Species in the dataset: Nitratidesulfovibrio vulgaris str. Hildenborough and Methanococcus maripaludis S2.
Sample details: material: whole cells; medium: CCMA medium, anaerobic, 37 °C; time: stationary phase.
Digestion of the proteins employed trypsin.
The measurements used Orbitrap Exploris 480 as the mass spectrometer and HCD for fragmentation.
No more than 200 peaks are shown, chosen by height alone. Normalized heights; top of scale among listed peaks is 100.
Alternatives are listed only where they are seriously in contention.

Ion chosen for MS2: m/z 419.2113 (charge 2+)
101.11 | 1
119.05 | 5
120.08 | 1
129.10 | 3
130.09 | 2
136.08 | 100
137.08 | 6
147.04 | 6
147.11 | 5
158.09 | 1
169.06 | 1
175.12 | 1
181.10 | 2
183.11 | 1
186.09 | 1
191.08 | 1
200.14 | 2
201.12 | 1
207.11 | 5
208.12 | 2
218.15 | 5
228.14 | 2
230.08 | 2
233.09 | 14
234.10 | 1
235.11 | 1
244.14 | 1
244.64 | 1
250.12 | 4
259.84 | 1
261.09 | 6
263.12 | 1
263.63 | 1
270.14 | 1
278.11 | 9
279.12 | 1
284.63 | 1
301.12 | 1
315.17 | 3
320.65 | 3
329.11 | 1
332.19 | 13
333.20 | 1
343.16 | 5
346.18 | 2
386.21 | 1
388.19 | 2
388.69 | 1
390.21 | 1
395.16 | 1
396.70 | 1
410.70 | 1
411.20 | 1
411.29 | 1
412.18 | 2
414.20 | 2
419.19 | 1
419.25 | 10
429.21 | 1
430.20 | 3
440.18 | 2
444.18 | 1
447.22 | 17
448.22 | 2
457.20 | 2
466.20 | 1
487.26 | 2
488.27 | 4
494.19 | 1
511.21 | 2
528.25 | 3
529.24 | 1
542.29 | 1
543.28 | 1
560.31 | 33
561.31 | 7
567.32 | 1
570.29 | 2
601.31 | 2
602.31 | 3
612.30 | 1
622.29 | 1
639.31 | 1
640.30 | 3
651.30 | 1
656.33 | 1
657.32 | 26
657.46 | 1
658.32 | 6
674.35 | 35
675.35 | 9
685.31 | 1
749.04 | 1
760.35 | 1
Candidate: YNLDNAK - 0.99
Modified residues: none
Elemental formula: C36H56N10O13
Theoretical neutral mass: 836.4028 Da
Intensity explained: 75%
Protein match: Oligopeptide/dipeptide ABC transporter, periplasmic oligopeptide/dipeptide-binding protein (DVU_0169, Q72FP4)
Protein positions: 337-343
Taxon: Nitratidesulfovibrio vulgaris
Precursor neutral mass: 836.408 Da
Fragment matches: 101.11 is immonium K, 129.10 is y1-18, 130.09 is y1-17, 136.08 is immonium Y, 137.08 is immonium Y isotope, 147.11 is y1, 158.09 is int NA-28, 186.09 is int NA, 200.14 is y2-18, 201.12 is y2-17, 218.15 is y2, 228.14 is int NL, 230.08 is int DN, 250.12 is a2, 261.09 is b2-17, 278.11 is b2, 279.12 is b2 isotope, 301.12 is int DNA, 315.17 is y3-17, 332.19 is y3, 333.20 is y3 isotope, 343.16 is int NLD, 410.70 is parent-17^2, 411.20 is parent-17^2 isotope, 414.20 is int LDNA, 429.21 is y4-18, 430.20 is y4-17, 447.22 is y4, 448.22 is y4 isotope, 457.20 is int NLDN, 542.29 is y5-18, 543.28 is y5-17, 560.31 is y5, 561.31 is y5 isotope, 657.32 is y6-17, 658.32 is y6-17 isotope, 674.35 is y6, 675.35 is y6 isotope